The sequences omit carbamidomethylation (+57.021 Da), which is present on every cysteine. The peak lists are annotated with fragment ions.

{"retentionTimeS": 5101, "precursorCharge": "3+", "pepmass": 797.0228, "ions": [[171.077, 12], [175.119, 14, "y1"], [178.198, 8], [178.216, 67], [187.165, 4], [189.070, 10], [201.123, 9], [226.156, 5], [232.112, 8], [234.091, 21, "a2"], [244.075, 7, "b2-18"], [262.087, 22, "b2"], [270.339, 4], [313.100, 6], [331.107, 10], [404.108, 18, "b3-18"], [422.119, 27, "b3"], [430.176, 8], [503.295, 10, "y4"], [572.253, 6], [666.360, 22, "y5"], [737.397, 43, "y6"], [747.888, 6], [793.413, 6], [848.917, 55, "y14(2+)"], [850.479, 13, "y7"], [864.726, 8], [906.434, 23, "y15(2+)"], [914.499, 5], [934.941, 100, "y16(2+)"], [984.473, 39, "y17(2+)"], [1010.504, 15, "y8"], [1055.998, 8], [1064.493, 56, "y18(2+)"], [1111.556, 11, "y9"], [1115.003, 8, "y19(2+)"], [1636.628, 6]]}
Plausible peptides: {"CTCVGN(+0.98)GRGEWTCIAYSQLR": 0.99}
PTMs: deamidation on N6 | Precursor mass error: +2.4 ppm | Explained intensity: 72% | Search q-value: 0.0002 | Protein: Fibronectin (FN1, G7N8U7) | Species: Macaca mulatta | Precursor neutral mass: 2388.047 Da

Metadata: The sample comes from Macaca mulatta. The sample: material: depleted plasma; health: cortical injury of primary motor cortex; time: 14 days after injury (before second infusion). The proteins were cleaved with trypsin. Peptides were fragmented with HCD and the spectra were recorded on Orbitrap Fusion Lumos.